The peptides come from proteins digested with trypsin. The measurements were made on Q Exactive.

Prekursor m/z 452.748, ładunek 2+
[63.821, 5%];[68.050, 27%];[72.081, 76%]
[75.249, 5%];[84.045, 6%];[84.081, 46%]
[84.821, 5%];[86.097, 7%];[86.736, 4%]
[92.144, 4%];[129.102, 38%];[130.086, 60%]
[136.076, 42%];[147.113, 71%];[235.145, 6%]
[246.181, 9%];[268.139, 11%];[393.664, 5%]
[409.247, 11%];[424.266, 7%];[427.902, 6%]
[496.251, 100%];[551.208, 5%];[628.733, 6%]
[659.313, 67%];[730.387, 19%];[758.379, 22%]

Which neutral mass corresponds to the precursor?
M = (m/z − 1.00728) × 2 = 903.481 Da.

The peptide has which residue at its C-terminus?
The residue is lysine (K).

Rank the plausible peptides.
[-17.0265]-QRLDYVK
Match probability: 98%

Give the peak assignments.
496.25 (b4); 72.08 (imm. V); 147.11 (y1); 659.31 (b5); 130.09 (y1-NH3); 84.08 (imm. K-NH3); 136.08 (imm. Y); 129.10 (y1-H2O); 758.38 (b6); 730.39 (a6); 409.25 (y3); 268.14 (b2); 246.18 (y2); 86.10 (imm. L/I); 84.05 (a1)

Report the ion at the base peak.
Assignment for m/z 496.251: b4, i.e. the first 4 residues (QRLD), charge 1+.

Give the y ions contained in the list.
y1, y2 and y3.

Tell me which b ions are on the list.
b2, b4, b5 and b6.